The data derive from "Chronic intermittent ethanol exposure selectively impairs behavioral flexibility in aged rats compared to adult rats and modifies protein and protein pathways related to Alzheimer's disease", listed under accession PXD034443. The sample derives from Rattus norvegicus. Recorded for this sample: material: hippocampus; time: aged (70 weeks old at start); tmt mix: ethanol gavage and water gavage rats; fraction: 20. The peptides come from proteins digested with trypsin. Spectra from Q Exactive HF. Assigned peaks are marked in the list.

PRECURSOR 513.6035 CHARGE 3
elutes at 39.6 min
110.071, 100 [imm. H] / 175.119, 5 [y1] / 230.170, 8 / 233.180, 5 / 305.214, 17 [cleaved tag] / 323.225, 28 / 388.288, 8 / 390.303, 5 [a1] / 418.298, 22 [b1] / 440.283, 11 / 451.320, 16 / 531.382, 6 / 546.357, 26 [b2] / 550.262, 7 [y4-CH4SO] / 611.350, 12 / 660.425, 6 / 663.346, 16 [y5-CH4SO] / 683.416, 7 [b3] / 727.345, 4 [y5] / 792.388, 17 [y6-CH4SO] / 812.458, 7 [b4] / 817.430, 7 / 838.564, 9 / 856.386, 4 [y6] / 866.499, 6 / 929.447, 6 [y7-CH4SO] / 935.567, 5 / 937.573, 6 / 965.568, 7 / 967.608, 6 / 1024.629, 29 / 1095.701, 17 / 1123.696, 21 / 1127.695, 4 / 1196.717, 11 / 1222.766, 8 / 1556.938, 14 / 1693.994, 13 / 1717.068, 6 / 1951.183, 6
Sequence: (tmtpro)-LQHEIEM(ox)YR - confident, 99%
Molecular formula: C61[13C]7H108N16[15N]2O20S | Error: +0.2 ppm | Share of listed intensity explained: 47% | From protein: Fatty-acid amide hydrolase 1 (Faah, P97612) | Residues: 447-455 | Organism: Rattus norvegicus | Order taken from the database: I5-Y8